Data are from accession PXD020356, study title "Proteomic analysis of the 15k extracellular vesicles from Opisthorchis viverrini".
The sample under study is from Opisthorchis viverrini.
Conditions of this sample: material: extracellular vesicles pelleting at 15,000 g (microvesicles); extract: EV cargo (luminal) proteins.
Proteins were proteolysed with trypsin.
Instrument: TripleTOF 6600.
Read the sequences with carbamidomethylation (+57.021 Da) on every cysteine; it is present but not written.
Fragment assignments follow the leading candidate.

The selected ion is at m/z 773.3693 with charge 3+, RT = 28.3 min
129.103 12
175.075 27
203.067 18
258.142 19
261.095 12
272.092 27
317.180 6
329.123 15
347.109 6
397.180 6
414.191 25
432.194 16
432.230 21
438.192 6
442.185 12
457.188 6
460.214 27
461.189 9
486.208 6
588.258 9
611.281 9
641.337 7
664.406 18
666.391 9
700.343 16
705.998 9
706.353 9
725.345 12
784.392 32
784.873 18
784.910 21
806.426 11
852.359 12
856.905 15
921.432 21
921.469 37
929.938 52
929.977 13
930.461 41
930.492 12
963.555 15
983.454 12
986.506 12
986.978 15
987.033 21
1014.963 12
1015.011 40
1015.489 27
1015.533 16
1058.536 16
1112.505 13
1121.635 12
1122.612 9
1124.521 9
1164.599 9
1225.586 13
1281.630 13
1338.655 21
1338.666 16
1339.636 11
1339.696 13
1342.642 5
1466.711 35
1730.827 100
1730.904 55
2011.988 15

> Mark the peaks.
664.406: y(5) | 963.555: y(8) | 1121.635: y(10) | 1281.630: y(11) | 641.337: y(11)++ | 1338.666: y(12) | 1466.711: y(13) | 784.392: y(14)++ | 1730.827: y(15) | 929.938: y(16)++ | 986.506: y(17)++ | 1015.011: y(18)++ | 1058.536: y(19)++ | 203.067: b(2) | 588.258: b(6) | 852.359: b(8) | 129.103: y(1)-H2O | 258.142: y(2)-H2O | 725.345: y(13)-NH3++ | 856.905: y(15)-H2O++ | 921.432: y(16)-NH3++ | 2011.988: y(18)-NH3 | 272.092: b(3)-H2O | 442.185: b(5)-H2O

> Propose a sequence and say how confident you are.
DSSGLQYTQGCSAALDKFIEK
P(correct): 0.99
Lower-ranked matches: none close